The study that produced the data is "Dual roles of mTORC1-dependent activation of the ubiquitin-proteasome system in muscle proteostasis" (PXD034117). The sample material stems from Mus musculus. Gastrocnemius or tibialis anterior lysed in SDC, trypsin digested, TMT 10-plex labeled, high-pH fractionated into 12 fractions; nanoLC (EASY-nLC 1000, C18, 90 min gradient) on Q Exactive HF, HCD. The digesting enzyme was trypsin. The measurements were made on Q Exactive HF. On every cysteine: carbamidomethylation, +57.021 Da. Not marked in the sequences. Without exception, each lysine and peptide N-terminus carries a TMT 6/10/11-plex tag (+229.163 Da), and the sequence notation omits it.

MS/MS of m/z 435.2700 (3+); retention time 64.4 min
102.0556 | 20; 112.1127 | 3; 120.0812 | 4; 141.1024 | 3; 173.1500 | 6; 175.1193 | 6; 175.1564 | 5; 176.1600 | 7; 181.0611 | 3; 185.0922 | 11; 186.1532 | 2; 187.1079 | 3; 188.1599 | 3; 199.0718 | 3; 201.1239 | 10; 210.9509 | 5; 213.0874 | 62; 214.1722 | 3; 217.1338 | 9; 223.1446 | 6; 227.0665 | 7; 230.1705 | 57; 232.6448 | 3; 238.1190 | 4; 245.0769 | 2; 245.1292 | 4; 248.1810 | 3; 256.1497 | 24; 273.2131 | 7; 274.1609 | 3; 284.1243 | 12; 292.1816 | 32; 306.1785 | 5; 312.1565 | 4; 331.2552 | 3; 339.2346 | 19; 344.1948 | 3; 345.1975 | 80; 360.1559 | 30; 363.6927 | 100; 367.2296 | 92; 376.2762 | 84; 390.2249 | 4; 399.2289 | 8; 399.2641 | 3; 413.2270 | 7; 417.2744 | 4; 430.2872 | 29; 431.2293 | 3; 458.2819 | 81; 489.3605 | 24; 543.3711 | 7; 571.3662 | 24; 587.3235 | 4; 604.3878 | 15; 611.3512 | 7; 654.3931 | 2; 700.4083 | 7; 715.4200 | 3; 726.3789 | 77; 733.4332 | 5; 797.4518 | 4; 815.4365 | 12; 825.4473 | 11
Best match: DLIEDLK [firm, 99%]
Formula: C53[13C]8H104N10[15N]2O18
Backbone bonds with an ion: 6 of 6
Precursor neutral mass: 1302.788 Da
Residues whose order the peaks leave open: none
What each peak is: 102.06 imm E, 230.17 tag ion, 345.20 b1, 376.28 y1, 430.29 a2, 458.28 b2, 489.36 y2, 543.37 a3, 571.37 b3, 604.39 y3, 700.41 b4, 715.42 y4-H2O, 733.43 y4, 815.44 b5